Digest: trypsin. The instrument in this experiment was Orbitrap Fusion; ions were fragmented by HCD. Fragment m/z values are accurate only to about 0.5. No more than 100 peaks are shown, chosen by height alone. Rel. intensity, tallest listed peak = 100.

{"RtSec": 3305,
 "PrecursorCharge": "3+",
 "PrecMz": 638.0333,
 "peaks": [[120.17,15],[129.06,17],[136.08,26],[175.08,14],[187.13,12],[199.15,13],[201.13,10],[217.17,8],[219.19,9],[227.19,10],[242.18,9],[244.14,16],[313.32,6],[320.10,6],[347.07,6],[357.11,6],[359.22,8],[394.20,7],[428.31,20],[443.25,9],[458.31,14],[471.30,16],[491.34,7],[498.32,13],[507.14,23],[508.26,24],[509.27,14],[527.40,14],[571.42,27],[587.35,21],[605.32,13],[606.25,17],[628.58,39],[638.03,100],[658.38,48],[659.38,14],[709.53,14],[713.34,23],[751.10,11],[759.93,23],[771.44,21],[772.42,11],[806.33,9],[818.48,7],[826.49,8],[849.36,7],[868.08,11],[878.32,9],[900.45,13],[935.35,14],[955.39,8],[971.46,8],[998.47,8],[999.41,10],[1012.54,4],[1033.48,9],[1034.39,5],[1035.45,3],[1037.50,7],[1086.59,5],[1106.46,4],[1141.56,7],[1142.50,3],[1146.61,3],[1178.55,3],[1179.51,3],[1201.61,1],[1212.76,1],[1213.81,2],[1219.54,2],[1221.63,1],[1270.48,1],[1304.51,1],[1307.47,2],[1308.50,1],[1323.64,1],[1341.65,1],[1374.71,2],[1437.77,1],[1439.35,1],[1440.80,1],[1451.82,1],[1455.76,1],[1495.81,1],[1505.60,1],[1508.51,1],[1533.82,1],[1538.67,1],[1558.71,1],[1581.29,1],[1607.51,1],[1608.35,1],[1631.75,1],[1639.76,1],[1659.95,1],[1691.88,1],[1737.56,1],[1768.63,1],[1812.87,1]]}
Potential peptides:
1. LLRN(deam)KVTDAEIAEVLAR (confidence 75%)
2. LLR(cit)NKVTDAEIAEVLAR (confidence 20%)
These differ only in where the modification sits.
Ion assignments (top candidate):
y1	175.08
y3	359.22
y4	458.31
y5	587.35
y6	658.38
y7	771.44
y9	971.46
y10	1086.59
b2	227.19
b4	498.32
b7	826.49
b8 2+	471.30
b9	1012.54
b9 2+	507.14
b10	1141.56
b10 2+	571.42
a2	199.15
y8 or y16 2+	900.45
y6 13C	659.38
y7 13C	772.42
b10 13C	1142.50